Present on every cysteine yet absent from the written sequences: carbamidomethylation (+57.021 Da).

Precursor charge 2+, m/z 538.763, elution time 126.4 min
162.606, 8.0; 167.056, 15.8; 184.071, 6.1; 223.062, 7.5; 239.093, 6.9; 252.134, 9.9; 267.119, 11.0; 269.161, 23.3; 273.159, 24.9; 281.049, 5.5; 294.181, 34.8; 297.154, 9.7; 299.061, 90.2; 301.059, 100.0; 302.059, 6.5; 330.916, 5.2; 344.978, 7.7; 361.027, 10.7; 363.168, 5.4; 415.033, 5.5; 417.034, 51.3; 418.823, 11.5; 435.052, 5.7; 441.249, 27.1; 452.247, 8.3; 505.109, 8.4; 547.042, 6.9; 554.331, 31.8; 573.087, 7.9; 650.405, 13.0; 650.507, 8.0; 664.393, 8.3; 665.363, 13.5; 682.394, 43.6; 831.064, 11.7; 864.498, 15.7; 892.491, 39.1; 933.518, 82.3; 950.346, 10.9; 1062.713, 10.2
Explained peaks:
294.181  y2 +FK
441.249  y3 +F
554.331  y4 +L
682.394  y5 +Q
269.161  y4-17^2
665.363  y5-17
864.498  y7-98
184.071  b2-98
297.154  b3-98
Interpretation: NS[Phospho]LQLFFK (near certain, 99%)
PTMs: phosphorylation on S2 | Molecular formula: C48H74N11O15P | Calculated mass: 1075.5103 Da | Matched intensity: 25% | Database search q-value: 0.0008

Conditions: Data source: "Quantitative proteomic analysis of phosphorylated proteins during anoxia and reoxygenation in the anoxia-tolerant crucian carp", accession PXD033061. Sample organism: Carassius carassius. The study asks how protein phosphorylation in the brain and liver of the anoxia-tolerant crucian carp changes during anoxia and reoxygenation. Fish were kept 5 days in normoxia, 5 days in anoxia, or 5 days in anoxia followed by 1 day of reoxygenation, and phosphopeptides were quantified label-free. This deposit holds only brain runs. Sample details: material: brain; extract: phosphopeptides (TiO2 enrichment). Digested with trypsin. MS instrument: Q Exactive.